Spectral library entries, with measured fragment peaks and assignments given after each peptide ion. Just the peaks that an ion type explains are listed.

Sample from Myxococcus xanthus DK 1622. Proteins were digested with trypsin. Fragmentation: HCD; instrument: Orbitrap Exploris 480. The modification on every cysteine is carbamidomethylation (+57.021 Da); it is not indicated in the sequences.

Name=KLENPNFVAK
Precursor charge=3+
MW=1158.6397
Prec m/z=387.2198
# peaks
x=262.119 y=11 internal NF;
x=317.219 y=47 y3;
x=329.681 y=52 y6-NH3++;
x=338.195 y=75 y6++;
x=353.219 y=13 b3-H2O;
x=354.204 y=6 b3-NH3;
x=357.180 y=6 internal LEN;
x=359.173 y=13 internal PNF;
x=361.187 y=13 internal NFV;
x=371.230 y=36 b3;
x=413.220 y=34 b7-H2O++;
x=451.225 y=12 y8-NH3++;
x=458.241 y=7 internal PNFV;
x=464.288 y=79 y4;
x=468.246 y=100 b4-NH3;
x=485.274 y=58 b4;
x=561.305 y=38 y5-NH3;
x=565.301 y=7 b5-NH3;
x=578.330 y=36 y5;
x=582.326 y=7 b5;
x=658.358 y=26 y6-NH3;
x=675.380 y=7 y6;
x=696.371 y=13 b6
P(correct): 99%

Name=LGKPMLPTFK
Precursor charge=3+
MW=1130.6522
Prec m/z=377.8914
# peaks
x=276.171 y=6 y2-H2O;
x=277.156 y=4 y2-NH3;
x=294.181 y=30 y2;
x=342.185 y=9 internal PML;
x=395.230 y=17 y3;
x=417.233 y=22 y7++;
x=474.270 y=14 y4-H2O;
x=492.286 y=100 y4;
x=499.309 y=12 a5;
x=509.786 y=7 y9++;
x=527.301 y=36 b5;
x=605.366 y=9 y5;
x=640.385 y=10 b6;
x=833.458 y=40 y7
P(correct): 99%

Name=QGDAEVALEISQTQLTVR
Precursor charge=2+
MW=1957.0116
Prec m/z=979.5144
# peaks
x=274.187 y=7 y2;
x=283.104 y=7 b3-H2O;
x=284.087 y=11 b3-NH3;
x=300.154 y=7 internal AEV;
x=301.116 y=15 b3;
x=354.140 y=6 b4-H2O;
x=355.122 y=20 b4-NH3;
x=372.151 y=11 b4;
x=373.136 y=6 internal GDAE;
x=375.238 y=15 y3;
x=483.181 y=10 b5-H2O;
x=484.169 y=43 b5-NH3;
x=488.319 y=9 y4;
x=501.195 y=24 b5;
x=572.263 y=7 a6;
x=582.250 y=8 b6-H2O;
x=583.236 y=34 b6-NH3;
x=600.262 y=23 b6;
x=616.376 y=11 y5;
x=653.287 y=7 b7-H2O;
x=654.276 y=29 b7-NH3;
x=671.298 y=22 b7;
x=717.425 y=18 y6;
x=766.374 y=7 b8-H2O;
x=767.357 y=7 b8-NH3;
x=784.379 y=11 b8;
x=845.487 y=17 y7;
x=895.425 y=8 b9-H2O;
x=896.406 y=9 b9-NH3;
x=913.433 y=18 b9;
x=915.472 y=6 y17++;
x=932.516 y=87 y8;
x=970.509 y=37 parent-H2O++;
x=971.008 y=60 parent-NH3++;
x=1008.506 y=5 b10-H2O;
x=1009.477 y=5 b10-NH3;
x=1026.508 y=8 b10;
x=1045.599 y=65 y9;
x=1174.646 y=86 y10;
x=1287.729 y=72 y11;
x=1358.766 y=100 y12;
x=1457.833 y=37 y13;
x=1586.861 y=13 y14
P(correct): 99%

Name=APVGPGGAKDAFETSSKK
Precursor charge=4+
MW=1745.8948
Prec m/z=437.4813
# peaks
x=254.150 y=15 internal PVG;
x=275.664 y=41 y5++;
x=325.188 y=16 b4;
x=331.179 y=21 y6-H2O++;
x=362.241 y=27 y3;
x=411.237 y=12 internal PGGAK;
x=419.722 y=100 y17++++;
x=419.973 y=75 y17++++ 13C;
x=425.725 y=47 b10++;
x=449.273 y=72 y4;
x=461.246 y=24 b11++;
x=474.913 y=82 y14+++;
x=493.920 y=40 y15+++;
x=526.942 y=17 y16+++;
x=550.321 y=88 y5;
x=559.291 y=20 y17+++;
x=654.328 y=30 y13-H2O++;
x=661.353 y=18 y6-H2O;
x=663.340 y=48 y13++;
x=679.362 y=32 y6;
x=711.866 y=22 y14++;
x=731.371 y=16 y15-H2O++;
x=740.376 y=84 y15++
P(correct): 99%

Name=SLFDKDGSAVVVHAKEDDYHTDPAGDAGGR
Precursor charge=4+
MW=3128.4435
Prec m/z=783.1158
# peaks
x=301.130 y=6 internal YH;
x=350.672 y=10 y8++;
x=360.199 y=32 y4;
x=463.221 y=6 b4;
x=527.237 y=13 y11++;
x=599.761 y=11 y12-H2O++;
x=608.770 y=56 y12++;
x=637.944 y=17 y18+++;
x=666.292 y=6 y13++;
x=678.350 y=14 b13++;
x=700.336 y=100 y8;
x=706.339 y=8 b6;
x=713.875 y=9 b14++;
x=733.094 y=22 y28++++;
x=733.338 y=32 y28++++ 13C;
x=733.586 y=27 y28++++ 13C2;
x=738.688 y=19 b20+++;
x=761.364 y=6 y29++++;
x=763.372 y=6 b7;
x=772.373 y=17 b21+++;
x=778.618 y=32 parent-H2O++++;
x=778.869 y=70 parent-NH3++++;
x=779.118 y=50 parent-NH3++++ 13C;
x=788.328 y=6 y15++;
x=808.715 y=8 y24+++;
x=810.716 y=55 b22+++;
x=815.362 y=22 y9;
x=847.059 y=17 y25+++;
x=852.367 y=16 y16++;
x=887.882 y=17 y17++;
x=889.757 y=9 y26+++;
x=916.414 y=33 y10;
x=921.431 y=9 b9;
x=924.093 y=13 b26+++;
x=956.410 y=18 y18++;
x=957.463 y=48 b18++;
x=977.120 y=12 y28+++;
x=1005.949 y=6 y19++;
x=1020.499 y=12 b10;
x=1119.568 y=10 b11;
x=1218.649 y=12 b12
P(correct): 99%

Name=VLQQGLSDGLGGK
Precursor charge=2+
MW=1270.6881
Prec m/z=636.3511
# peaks
x=257.124 y=18 internal QQ;
x=261.156 y=54 y3;
x=341.219 y=25 b3;
x=374.240 y=17 y4;
x=431.261 y=25 y5;
x=469.275 y=7 b4;
x=521.270 y=80 y11-H2O++;
x=530.274 y=16 y11++;
x=546.288 y=18 y6;
x=586.823 y=10 y12++;
x=633.319 y=60 y7;
x=746.403 y=19 y8;
x=803.424 y=100 y9;
x=913.475 y=12 y10-H2O;
x=914.459 y=40 y10-NH3;
x=931.484 y=54 y10;
x=1041.529 y=7 y11-H2O;
x=1042.516 y=40 y11-NH3;
x=1059.544 y=37 y11
P(correct): 99%